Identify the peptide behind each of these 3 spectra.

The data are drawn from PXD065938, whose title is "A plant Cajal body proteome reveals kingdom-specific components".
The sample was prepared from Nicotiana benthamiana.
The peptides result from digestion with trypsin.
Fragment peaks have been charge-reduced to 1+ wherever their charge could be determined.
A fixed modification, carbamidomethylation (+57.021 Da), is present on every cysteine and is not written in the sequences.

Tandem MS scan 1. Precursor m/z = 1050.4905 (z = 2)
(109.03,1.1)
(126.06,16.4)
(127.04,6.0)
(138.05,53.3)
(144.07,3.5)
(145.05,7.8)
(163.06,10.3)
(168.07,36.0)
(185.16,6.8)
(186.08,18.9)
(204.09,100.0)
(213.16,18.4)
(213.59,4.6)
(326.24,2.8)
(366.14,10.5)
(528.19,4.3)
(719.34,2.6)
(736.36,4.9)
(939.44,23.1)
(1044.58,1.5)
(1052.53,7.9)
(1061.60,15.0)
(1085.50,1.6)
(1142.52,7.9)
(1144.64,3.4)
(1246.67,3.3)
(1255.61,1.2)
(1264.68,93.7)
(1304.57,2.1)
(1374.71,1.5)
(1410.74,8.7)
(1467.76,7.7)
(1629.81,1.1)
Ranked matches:
* VIIPN[Glycan:HexNAc2Hex3Fuc1]NTYK, 0.90
Error: -0.2 ppm | Cleavages seen: 2 of 8 | Order not fixed by the main ion series: V1-I2, P4-K9
Interpreted peaks: HexNAc fragment at 138.05 | HexNAc fragment at 144.07 | HexNAc-2H2O at 168.07 | a2 at 185.16 | HexNAc-H2O at 186.08 | HexNAc at 204.09 | b2 at 213.16 | b3 at 326.24 | HexHexNAc at 366.14 | Hex2HexNAc at 528.19 | y6-NH3 at 719.34 | y6 at 736.36 | Y0 at 1061.60 | Y1 at 1264.68 | Y1+Fuc at 1410.74 | Y2 at 1467.76 | Y3 at 1629.81

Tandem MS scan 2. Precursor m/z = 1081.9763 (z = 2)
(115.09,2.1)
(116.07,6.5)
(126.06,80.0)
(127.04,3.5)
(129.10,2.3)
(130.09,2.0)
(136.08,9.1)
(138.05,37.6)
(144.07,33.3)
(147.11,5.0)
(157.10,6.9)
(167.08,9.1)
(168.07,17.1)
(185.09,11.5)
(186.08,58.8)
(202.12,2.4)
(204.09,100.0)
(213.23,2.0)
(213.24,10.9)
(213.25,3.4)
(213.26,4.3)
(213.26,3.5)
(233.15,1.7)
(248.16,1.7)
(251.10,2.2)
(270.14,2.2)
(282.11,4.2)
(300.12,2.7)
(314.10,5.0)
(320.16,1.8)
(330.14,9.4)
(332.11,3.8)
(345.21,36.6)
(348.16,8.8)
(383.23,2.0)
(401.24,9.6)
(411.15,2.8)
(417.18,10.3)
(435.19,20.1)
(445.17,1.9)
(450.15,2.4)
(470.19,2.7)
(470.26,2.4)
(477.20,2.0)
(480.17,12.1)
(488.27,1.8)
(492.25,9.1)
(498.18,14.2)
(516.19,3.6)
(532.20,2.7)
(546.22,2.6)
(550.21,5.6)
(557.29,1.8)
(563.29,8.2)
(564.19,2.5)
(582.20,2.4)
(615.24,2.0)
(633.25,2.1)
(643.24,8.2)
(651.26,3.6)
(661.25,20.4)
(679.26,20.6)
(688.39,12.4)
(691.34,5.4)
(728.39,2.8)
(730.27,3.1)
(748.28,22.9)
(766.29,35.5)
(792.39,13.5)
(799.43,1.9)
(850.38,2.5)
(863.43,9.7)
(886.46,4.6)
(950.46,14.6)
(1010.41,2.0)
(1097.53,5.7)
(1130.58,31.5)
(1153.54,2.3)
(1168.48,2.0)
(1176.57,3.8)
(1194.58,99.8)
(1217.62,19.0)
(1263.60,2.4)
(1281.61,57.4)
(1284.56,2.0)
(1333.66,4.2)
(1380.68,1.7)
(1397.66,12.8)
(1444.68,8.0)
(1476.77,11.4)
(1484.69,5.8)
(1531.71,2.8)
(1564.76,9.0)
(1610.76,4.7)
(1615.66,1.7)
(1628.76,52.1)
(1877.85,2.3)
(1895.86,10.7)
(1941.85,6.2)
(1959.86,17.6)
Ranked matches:
* ESDPSYSPFSATQAM[Oxidation]PTK plus O-linked sugar of composition HexNAc1 (+203.079 Da), site not determined, 0.90
Interpreted peaks: y1-H2O at 129.10 | y1-NH3 at 130.09 | Y immonium at 136.08 | HexNAc fragment at 138.05 | HexNAc fragment at 144.07 | y1 at 147.11 | internal PS-CO at 157.10 | internal PS-H2O at 167.08 | HexNAc-2H2O at 168.07 | internal PS at 185.09 | HexNAc-H2O at 186.08 | HexNAc at 204.09 | y2 at 248.16 | internal SY at 251.10 | internal SDP-H2O at 282.11 | internal SDP at 300.12 | b3-H2O at 314.10 | internal PSY-H2O at 330.14 | b3 at 332.11 | y3 at 345.21 | internal PSY at 348.16 | b4-H2O at 411.15 | internal PSYS at 435.19 | y4 at 492.25 | b5-H2O at 498.18 | b5 at 516.19 | y5 at 563.29 | a6 at 651.26 | b6-H2O at 661.25 | b6 at 679.26 | y6 at 691.34 | y7-CH4SO at 728.39 | b7-H2O at 748.28 | b7 at 766.29 | y7 at 792.39 | y8-CH4SO at 799.43 | y8 at 863.43 | y9-CH4SO at 886.46 | y9 at 950.46 | b9 at 1010.41 | y10 at 1097.53 | y11-CH4SO at 1130.58 | b11 at 1168.48 | y11-H2O at 1176.57 | y11 at 1194.58 | y12-CH4SO at 1217.62 | y12-H2O at 1263.60 | y12 at 1281.61 | y13-CH4SO at 1380.68 | y13 at 1444.68 | y14 at 1531.71 | y15-CH4SO at 1564.76 | y15-H2O at 1610.76 | b15 at 1615.66 | y15 at 1628.76 | Y0 at 1959.86

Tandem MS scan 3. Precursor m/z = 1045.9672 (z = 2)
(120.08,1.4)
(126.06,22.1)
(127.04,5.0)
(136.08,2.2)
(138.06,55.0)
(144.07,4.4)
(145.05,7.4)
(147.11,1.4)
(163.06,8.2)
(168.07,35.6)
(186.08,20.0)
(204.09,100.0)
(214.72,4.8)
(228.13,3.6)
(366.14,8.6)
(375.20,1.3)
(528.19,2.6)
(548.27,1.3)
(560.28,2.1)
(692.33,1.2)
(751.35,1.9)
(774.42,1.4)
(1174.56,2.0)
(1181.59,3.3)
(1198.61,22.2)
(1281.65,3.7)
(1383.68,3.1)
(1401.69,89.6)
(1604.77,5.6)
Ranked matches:
* INFYLN[Glycan:HexNAc2Hex3]GTEK, 0.90
Error: -0.2 ppm | Cleavages seen: 4 of 9 | Order not fixed by the main ion series: I1-N2, Y4-L5, N6-E9
Interpreted peaks: F immonium at 120.08 | Y immonium at 136.08 | HexNAc fragment at 138.06 | HexNAc fragment at 144.07 | y1 at 147.11 | HexNAc-2H2O at 168.07 | HexNAc-H2O at 186.08 | HexNAc at 204.09 | b2 at 228.13 | HexHexNAc at 366.14 | b3 at 375.20 | Hex2HexNAc at 528.19 | y5 at 548.27 | Y0 at 1198.61 | Y1 at 1401.69 | Y2 at 1604.77